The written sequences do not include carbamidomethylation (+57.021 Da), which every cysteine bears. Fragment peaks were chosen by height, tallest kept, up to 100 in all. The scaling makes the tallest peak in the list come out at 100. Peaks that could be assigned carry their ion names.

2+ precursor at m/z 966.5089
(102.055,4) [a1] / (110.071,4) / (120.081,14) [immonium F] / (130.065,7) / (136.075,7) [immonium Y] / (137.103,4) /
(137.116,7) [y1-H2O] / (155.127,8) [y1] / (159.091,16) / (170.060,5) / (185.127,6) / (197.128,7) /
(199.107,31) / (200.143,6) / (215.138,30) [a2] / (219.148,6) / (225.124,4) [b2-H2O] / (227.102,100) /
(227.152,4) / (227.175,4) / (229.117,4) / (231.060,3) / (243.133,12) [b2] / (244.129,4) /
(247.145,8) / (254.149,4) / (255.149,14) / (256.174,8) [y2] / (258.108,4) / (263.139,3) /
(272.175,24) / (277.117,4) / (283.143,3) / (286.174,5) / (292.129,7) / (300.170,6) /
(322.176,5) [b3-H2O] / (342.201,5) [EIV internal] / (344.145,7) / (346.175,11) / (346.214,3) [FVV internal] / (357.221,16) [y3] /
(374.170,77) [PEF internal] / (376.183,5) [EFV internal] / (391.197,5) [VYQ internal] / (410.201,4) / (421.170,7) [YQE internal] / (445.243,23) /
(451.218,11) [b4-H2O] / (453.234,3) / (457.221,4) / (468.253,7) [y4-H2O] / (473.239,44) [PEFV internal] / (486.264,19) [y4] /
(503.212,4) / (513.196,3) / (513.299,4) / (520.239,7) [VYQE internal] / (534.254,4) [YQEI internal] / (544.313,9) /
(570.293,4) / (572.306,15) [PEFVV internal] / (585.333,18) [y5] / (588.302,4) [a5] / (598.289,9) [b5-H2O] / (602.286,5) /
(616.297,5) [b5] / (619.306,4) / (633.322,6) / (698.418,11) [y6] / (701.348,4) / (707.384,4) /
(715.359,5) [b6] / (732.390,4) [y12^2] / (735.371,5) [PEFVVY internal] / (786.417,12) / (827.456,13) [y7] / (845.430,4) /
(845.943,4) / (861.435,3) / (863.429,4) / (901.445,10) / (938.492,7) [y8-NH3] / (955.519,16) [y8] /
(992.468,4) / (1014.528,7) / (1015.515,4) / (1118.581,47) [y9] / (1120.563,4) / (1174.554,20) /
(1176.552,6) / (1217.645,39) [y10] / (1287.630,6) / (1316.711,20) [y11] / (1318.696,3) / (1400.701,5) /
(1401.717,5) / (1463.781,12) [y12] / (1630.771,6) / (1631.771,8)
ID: ELPEFVVYQEIVETTK[Label:13C(6)15N(2)]
ID confidence: almost certain
Modifications: a heavy SILAC label on K16
Molecular formula: C83[13C]6H138N16[15N]2O29
Share of listed intensity explained: 51%
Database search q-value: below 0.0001
Protein: Probable ATP-dependent RNA helicase DHX37 (DHX37, Q8IY37)
Organism: Homo sapiens
Residues whose order the peaks leave open: E1-L2, P3-E4

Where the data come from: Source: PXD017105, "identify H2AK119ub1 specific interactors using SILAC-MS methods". In terms of species, the sample is from Homo sapiens. Experimental condition: strain: HEK293T; material: nuclear extract pull-down; extract: mononucleosome pull-down, in-gel digest; bait: H2AK119ub1 mononucleosome and unmodified H2A mononucleosome mixed. Peptides were produced with trypsin as the protease. Recorded with HCD fragmentation (instrument: Q Exactive).